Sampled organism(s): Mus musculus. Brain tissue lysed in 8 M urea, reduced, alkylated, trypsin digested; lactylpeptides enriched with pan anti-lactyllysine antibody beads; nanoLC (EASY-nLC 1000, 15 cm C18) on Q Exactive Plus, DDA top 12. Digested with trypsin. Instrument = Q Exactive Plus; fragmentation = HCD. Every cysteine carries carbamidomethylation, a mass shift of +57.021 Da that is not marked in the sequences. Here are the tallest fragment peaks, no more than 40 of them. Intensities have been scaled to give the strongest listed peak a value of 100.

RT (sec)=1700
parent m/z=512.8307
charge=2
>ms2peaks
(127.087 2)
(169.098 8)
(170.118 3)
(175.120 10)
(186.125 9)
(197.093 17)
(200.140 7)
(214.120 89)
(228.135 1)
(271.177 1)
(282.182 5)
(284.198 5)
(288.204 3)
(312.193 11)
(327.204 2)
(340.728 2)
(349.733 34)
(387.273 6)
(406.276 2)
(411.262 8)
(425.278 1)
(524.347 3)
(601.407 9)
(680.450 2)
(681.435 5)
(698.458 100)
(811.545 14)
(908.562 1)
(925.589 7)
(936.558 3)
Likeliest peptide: VNIPK(hib)VLR (prob. 0.90)
Elemental formula: C47H85N13O12; Theoretical neutral mass: 1023.6441 Da; Matched intensity: 93%; Backbone bonds with an ion: 7 of 7; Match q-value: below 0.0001; Order not fixed by the main ion series: none
Assignments:
175.120: y1
288.204: y2
387.273: y3
601.407: y4
698.458: y5
349.733: y5^2+
811.545: y6
406.276: y6^2+
925.589: y7
214.120: b2
327.204: b3
271.177: y2-NH3
681.435: y5-NH3
908.562: y7-NH3
197.093: b2-NH3
186.125: a2
200.140: internal NI-CO
228.135: internal NI
284.198: internal PK(hib)-CO
312.193: internal PK(hib)
411.262: internal PK(hib)V
425.278: internal IPK(hib)
524.347: internal IPK(hib)V